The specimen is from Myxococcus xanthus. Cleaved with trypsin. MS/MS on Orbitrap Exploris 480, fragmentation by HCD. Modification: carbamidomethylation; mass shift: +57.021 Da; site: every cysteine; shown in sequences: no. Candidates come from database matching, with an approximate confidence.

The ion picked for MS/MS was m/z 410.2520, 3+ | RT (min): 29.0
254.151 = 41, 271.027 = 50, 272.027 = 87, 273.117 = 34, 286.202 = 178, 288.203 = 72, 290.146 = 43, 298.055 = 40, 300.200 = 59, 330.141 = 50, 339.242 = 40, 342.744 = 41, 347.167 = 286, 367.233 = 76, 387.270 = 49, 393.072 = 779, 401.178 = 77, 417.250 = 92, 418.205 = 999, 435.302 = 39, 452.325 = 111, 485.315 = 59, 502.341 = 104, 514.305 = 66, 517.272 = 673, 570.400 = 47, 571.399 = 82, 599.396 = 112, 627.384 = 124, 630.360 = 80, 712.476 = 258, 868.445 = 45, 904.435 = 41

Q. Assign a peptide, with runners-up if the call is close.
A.
1) LKIFPLVAGDR (99%)

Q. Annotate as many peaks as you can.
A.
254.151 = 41 none, 271.027 = 50 none, 272.027 = 87 none, 273.117 = 34 y(2)-NH3, 286.202 = 178 none, 288.203 = 72 none, 290.146 = 43 y(2), 298.055 = 40 none, 300.200 = 59 b(5)^2, 330.141 = 50 y(3)-NH3, 339.242 = 40 none, 342.744 = 41 none, 347.167 = 286 y(3), 367.233 = 76 none, 387.270 = 49 none, 393.072 = 779 none, 401.178 = 77 y(4)-NH3, 417.250 = 92 none, 418.205 = 999 y(4), 435.302 = 39 none, 452.325 = 111 none, 485.315 = 59 b(4)-NH3, 502.341 = 104 b(4), 514.305 = 66 none, 517.272 = 673 y(5), 570.400 = 47 none, 571.399 = 82 a(5), 599.396 = 112 b(5), 627.384 = 124 none, 630.360 = 80 y(6), 712.476 = 258 b(6), 868.445 = 45 none, 904.435 = 41 none

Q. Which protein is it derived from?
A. diguanylate cyclase (HNV28_36875, A0A7Y4IR32), residues 488 to 498; it is shared, with other genes numbering 1.

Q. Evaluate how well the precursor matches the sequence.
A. The deviation from the calculated m/z of 410.2519 is +0.2 ppm.

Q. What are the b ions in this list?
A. b4, b5 and b6.

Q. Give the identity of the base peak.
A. m/z 418.205 is identified as y(4), representing the last 4 residues (AGDR), charge 1+.